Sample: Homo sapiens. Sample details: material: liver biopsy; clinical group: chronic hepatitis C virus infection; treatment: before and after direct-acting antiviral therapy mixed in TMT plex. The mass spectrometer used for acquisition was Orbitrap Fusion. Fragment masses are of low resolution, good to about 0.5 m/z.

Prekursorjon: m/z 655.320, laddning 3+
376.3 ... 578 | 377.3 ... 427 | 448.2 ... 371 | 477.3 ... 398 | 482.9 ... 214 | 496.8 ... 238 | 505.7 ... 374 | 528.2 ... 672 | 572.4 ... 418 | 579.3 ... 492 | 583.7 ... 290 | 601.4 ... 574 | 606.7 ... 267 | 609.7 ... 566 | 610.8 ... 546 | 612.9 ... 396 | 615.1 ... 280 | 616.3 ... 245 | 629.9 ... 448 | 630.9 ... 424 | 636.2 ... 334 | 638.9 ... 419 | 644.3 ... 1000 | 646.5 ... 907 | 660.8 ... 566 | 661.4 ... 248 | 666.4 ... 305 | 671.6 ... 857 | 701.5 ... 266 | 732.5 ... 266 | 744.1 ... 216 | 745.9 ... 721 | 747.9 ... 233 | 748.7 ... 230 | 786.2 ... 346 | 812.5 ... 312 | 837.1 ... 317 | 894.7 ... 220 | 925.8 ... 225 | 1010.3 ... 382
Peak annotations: none made
Rank 1: not identified
Observed mass: 1962.938 Da